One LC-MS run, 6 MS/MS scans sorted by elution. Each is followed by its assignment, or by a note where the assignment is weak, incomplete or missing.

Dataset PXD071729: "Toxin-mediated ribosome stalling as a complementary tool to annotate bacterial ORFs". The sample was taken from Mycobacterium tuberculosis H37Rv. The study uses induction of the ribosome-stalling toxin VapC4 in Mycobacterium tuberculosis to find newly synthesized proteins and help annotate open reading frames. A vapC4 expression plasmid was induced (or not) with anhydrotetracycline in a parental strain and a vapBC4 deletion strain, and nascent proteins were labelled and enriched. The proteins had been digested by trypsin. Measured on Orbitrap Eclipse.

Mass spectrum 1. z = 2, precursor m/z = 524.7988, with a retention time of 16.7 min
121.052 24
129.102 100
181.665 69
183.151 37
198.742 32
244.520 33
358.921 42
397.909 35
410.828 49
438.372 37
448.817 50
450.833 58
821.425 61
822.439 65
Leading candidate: KVSAHELHK
Confidence: 60%
What each peak is: y1-H2O 129.10, y7 821.43

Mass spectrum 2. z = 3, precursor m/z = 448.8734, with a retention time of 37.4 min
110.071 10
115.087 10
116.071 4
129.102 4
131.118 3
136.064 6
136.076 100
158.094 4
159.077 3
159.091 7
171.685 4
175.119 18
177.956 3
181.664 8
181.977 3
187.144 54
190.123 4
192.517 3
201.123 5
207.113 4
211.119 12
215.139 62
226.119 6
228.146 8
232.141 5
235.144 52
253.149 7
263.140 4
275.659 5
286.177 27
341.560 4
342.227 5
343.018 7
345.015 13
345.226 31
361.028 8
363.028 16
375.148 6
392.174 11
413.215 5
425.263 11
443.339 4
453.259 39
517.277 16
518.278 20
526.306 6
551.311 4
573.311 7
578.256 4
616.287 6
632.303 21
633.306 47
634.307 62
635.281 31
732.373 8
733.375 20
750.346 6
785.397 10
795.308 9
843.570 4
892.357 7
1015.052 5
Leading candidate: ARPQPC[+57.0215]GWC[+57.0215]GR
Confidence: 99%
What each peak is: b4 453.26, y5 635.28, y1 175.12, b2-NH3 211.12, y3 392.17, a4 425.26, y6 795.31, b2 228.15, y7 892.36, imm(W) 159.09, b7-NH3 750.35, y3-NH3 375.15, b5^2 275.66, y2 232.14, y4 578.26, y1-NH3 158.09

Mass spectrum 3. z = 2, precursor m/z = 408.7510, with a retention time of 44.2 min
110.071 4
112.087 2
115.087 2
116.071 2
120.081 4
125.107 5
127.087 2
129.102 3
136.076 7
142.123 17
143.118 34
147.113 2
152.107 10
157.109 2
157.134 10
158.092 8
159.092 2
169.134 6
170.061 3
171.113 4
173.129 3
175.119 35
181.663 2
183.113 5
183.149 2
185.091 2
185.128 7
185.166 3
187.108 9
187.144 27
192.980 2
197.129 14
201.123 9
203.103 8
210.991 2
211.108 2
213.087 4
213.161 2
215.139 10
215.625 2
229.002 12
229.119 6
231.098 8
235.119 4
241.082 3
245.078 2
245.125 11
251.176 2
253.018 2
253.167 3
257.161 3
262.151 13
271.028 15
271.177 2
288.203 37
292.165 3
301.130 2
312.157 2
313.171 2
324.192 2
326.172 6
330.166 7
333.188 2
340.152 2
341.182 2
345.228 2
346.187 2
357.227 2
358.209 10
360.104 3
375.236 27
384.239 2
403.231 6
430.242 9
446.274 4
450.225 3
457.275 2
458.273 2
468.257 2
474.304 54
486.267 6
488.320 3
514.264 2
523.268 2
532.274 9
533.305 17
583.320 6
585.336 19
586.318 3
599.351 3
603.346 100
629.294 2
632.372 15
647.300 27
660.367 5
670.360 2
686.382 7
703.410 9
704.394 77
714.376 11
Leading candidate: LAVSTAVR
Confidence: 65%
Other candidates: IGLSATVR [20%]
What each peak is (first sequence): y1 175.12, y5 533.31, y6 632.37, a2 157.13, y7 703.41, y1-NH3 158.09, y7-NH3 686.38, b2 185.13, y4 446.27, y2-NH3 257.16, imm(R-NH3) 112.09, y1-H2O 157.11, y3 345.23
Probable second peptide in the scan: LTEVLSR [z=2] - b2 215.14, y2 262.15, y3 375.24, y4 474.30, y5 603.35, y6 704.39

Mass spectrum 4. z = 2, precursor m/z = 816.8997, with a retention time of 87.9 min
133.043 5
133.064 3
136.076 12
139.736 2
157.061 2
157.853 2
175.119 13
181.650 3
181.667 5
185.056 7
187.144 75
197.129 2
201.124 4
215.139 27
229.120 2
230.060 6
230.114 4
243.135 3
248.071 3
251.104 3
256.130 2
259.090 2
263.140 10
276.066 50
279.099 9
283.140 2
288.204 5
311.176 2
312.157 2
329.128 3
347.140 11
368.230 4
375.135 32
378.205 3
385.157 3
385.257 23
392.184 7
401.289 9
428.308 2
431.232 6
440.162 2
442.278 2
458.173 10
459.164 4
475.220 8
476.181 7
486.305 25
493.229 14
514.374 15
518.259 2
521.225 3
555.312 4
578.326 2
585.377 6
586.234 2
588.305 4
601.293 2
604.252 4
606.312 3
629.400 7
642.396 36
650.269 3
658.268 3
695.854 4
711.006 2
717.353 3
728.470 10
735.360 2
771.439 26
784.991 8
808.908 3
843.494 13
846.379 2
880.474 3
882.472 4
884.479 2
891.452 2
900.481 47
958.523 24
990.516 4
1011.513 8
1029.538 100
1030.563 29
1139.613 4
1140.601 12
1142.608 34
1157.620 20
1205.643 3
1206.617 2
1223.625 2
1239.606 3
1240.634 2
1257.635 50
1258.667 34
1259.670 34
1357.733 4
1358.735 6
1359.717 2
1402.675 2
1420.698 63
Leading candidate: C[+57.0215]DVTQADDVDILIR
Confidence: 99%
From protein: Uncharacterized oxidoreductase Rv1350 (fabG2, P9WGR9)
Location: 62-75
What each peak is: b2 276.07, y11 isotope 1259.67, y11 1258.67, b3 375.14, y8 958.52, y10 1157.62, y4 514.37, y1 175.12, y7 843.49, y10-NH3 1140.60, a3 347.14, y6 728.47, b4-H2O 458.17, y3 401.29, b4 476.18, y5 629.40, y12 isotope 1358.74, a1 133.04, y2 288.20, y12 1357.73, y10-H2O 1139.61, a2 248.07, b5-H2O 586.23

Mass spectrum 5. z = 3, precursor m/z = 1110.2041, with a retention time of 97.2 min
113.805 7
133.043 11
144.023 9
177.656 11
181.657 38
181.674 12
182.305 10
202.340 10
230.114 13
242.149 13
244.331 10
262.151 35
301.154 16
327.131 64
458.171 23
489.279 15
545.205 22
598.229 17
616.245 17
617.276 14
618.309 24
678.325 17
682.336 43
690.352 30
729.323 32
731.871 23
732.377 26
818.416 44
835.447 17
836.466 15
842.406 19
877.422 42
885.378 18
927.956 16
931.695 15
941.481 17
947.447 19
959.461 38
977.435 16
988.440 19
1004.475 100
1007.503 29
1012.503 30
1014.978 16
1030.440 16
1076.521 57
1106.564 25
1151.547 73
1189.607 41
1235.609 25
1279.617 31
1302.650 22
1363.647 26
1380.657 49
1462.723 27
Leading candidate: AGIQSGLHAGDVEQVIGGC[+57.0215]VTQFGEQSNNISR
Confidence: 99%
From protein: Steroid 3-ketoacyl-CoA thiolase (fadA5, I6XHI4)
Location: 41-72
What each peak is: y9 1004.48, y10 1151.55, y12 1380.66, y7 818.42, b14^2 682.34, y2 262.15, y11 1279.62, y6 690.35, b11 1007.50, b15 1462.72, b14 1363.65, b15^2 isotope 732.38, b12 1106.56, b13 1235.61, b13^2 618.31, b15^2 731.87, y8 947.45, b9 835.45, y4 489.28, b3 242.15, internal TQ 230.11, imm(C(cam)) 133.04

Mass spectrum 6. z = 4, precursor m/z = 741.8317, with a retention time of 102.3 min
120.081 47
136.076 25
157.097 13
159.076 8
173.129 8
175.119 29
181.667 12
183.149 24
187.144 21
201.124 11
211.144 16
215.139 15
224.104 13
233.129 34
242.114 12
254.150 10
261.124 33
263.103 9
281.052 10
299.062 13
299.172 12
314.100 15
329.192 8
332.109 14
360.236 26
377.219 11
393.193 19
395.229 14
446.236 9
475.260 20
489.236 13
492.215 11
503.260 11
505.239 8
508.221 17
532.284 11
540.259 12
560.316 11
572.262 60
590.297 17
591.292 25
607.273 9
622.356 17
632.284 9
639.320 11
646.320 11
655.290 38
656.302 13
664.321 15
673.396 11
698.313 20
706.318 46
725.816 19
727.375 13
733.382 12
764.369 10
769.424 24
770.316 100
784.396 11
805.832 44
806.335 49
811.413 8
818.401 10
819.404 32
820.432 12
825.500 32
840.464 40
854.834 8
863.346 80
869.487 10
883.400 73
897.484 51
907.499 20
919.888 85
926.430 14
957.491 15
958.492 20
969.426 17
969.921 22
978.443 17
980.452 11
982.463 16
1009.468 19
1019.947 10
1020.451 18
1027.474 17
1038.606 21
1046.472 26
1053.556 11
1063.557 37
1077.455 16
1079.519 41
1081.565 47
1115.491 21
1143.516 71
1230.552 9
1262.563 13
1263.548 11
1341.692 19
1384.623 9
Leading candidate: LTGYTGAFDTVIDC[+57.0215]GMFHC[+57.0215]LDDDGKR
Confidence: 99%
From protein: Transferase (Rv1377c, P71805)
Location: 104-129
What each peak is: y15^2 919.89, y14^2 863.35, y13^2 isotope 806.34, imm(F) 120.08, y13^2 805.83, y1 175.12, y3 360.24, imm(Y) 136.08, y16^2 isotope 969.92, a2 187.14, y9 1115.49, y4 475.26, y12^2 725.82, b10-H2O 1009.47, y17^2 isotope 1020.45, b10 1027.47, y16^2 969.43, y5 590.30, y8 978.44, y18^2 1077.46, b2 215.14, b9 926.43, y10 1262.56, b7-H2O 646.32, y17^2 1019.95, b3-H2O 254.15, y7 818.40, y14-NH3^2 854.83